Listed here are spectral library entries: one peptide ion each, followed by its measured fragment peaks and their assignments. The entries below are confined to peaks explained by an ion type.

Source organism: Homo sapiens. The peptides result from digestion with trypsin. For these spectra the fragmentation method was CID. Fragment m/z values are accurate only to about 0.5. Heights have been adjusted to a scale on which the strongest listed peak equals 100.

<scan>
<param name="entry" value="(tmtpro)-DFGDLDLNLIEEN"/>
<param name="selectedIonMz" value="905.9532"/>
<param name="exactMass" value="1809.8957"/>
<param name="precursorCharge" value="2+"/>
<peak_mz>373.1 391.2 420.4 504.2 599.2 617.3 618.3 711.4 731.4 732.3 739.4 827.3 844.4 852.4 897.0 959.5 967.4 968.3 1080.6 1081.6 1194.6 1195.5 1307.6 1308.5 1420.8 1421.8 1532.8 1549.7 1550.7</peak_mz>
<ab>9 21 4 10 8 13 3 19 19 4 4 4 7 18 6 7 10 3 41 11 24 6 44 12 100 38 4 23 8</ab>
<label>"y3-H2O" "y3" "b1" "y4" "y5-H2O" "y5" "y5+i" "a4" "y6" "y6+i" "b4" "y7-NH3" "y7" "b5" "p-H2O^2" "y8" "b6" "b6+i" "b7" "b7+i" "b8" "b8+i" "b9" "b9+i" "b10" "b10+i" "b11-NH3" "b11" "b11+i"</label>
</scan>
Conf.: high, 99%

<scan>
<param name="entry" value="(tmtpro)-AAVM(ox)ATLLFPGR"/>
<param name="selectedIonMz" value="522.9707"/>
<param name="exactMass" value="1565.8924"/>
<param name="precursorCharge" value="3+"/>
<peak_mz>329.2 348.2 424.2 433.3 476.3 477.3 480.8 489.8 517.4 546.3 589.4 590.4 619.8 693.4 702.5 703.4 874.5</peak_mz>
<ab>16 15 20 21 76 16 100 55 12 73 62 15 18 3 7 2 2</ab>
<label>"y3" "a1" "b6-H2O^2" "b6^2" "y4" "y4+i" "b7-H2O^2" "b7^2" "p-H2O^3" "b3 or b8^2" "y5" "y5+i" "b9^2" "b4" "y6" "y6+i" "y8"</label>
</scan>
Conf.: high, 99%

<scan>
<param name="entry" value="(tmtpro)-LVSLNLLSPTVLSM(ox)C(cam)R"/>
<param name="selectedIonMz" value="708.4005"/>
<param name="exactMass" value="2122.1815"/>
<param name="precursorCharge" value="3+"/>
<peak_mz>335.2 418.2 482.1 490.4 499.3 517.4 529.3 533.7 569.2 572.9 590.2 682.3 683.3 717.4 777.9 821.6 831.5 832.6 944.6 979.5 980.5 1057.8 1066.5 1067.5 1144.7 1145.7</peak_mz>
<ab>18 15 25 66 15 18 62 37 61 100 15 75 16 16 28 16 69 31 21 88 59 31 56 45 44 26</ab>
<label>"y2" "b1" "y3" "y8^2" "b2-H2O" "b2" "b7^2" "y9^2" "y4" "b8^2" "y10^2" "y5" "y5+i" "b4" "b12^2" "b13^2" "b5" "b5+i" "b6" "y8" "y8+i" "b7" "y9" "y9+i" "b8" "b8+i"</label>
</scan>
Conf.: high, 99%